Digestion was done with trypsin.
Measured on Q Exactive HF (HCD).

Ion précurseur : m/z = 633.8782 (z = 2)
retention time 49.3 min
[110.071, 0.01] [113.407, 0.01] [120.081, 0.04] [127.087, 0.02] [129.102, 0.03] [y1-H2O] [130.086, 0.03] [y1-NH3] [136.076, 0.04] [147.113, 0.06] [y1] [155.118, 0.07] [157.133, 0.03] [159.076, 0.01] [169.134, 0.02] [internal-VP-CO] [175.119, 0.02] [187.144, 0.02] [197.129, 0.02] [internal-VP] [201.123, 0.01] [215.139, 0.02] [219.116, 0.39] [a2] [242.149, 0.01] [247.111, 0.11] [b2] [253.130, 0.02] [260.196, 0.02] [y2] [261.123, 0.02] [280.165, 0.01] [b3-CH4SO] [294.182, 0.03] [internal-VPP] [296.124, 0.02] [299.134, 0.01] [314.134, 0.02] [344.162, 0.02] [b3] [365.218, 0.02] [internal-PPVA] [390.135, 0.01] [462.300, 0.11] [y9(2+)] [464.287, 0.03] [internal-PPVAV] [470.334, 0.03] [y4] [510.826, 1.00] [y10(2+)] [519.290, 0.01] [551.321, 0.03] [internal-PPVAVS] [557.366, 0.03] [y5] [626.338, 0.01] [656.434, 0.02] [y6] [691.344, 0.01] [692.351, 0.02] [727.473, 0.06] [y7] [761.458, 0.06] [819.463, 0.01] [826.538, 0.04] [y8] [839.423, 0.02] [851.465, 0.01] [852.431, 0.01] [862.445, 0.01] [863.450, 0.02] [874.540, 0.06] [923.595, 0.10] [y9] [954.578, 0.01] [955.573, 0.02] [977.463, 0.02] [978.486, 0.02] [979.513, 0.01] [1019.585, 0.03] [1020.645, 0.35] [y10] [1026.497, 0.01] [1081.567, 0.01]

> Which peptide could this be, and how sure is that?
1) M[+15.9949]VPPVAVSPLIK | 0.99

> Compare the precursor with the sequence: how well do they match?
That is an error of +0.1 ppm, since the calculated m/z is 633.8781.

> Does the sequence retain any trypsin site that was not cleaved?
None.

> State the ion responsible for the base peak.
m/z 510.826, ion y10(2+), the last 10 residues (PPVAVSPLIK), charge 2+.

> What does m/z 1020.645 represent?
What appears at m/z 1020.645 is y10, namely the last 10 residues (PPVAVSPLIK), charge 1+.